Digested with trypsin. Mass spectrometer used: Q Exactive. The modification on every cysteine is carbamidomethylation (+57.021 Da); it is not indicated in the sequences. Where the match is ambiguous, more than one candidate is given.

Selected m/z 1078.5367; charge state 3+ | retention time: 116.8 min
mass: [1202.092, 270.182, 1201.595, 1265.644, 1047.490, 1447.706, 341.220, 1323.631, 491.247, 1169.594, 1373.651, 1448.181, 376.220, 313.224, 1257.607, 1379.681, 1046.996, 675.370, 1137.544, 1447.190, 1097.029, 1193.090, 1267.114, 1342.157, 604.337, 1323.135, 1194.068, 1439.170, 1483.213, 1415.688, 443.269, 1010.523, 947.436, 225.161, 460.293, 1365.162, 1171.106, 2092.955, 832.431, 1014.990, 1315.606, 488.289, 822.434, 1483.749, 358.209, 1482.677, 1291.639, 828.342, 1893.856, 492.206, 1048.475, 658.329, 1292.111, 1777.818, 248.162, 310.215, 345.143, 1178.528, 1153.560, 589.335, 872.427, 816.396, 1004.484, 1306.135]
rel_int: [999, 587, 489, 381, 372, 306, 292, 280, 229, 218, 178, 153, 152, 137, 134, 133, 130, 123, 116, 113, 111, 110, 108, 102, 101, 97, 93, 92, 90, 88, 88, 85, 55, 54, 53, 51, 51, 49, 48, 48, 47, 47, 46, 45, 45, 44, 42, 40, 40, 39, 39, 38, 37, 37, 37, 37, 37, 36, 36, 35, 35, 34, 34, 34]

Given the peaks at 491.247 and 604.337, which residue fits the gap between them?
Observed difference: 113.090. Matching residue: leucine or isoleucine (L/I). Residue mass: 113.084.

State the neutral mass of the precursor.
Result 3232.588 Da; calc: (m/z − 1.00728) × 3.

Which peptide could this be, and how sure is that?
GVLAFTNEPLVSIDM(ox)NHNPASSTFALDQTK - 98%

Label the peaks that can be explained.
y22^2 iso1 (1202.092) | b3 (270.182) | y22^2 (1201.595) | y12 (1265.644) | b4 (341.220) | y24^2 iso1 (1323.631) | y4 (491.247) | y22-CH4SO^2 (1169.594) | y25^2 (1373.651) | y3 (376.220) | a4 (313.224) | y23-NH3^2 (1257.607) | y13 (1379.681) | y19^2 (1046.996) | y6 (675.370) | y26^2 (1447.190) | y22-NH3^2 (1193.090) | y5 (604.337) | y24^2 (1323.135) | y9 (1010.523) | a5 (460.293) | y25-NH3^2 (1365.162) | y19 (2092.955) | b8 (832.431) | y19-CH4SO^2 (1014.990) | b5 (488.289) | y7 (822.434) | y3-H2O (358.209) | y16 (1777.818) | y2 (248.162) | internal-PLV (310.215) | internal-TNE (345.143) | b6 (589.335)

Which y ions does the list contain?
y2, y3, y4, y5, y6, y7, y9, y12, y13, y16, y19, y22, y24, y25 and y26.

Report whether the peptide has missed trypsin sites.
The peptide contains none.

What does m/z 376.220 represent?
The peak at m/z 376.220 is y3: the last 3 residues (QTK), charge 1+.

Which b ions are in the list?
b3, b4, b5, b6 and b8.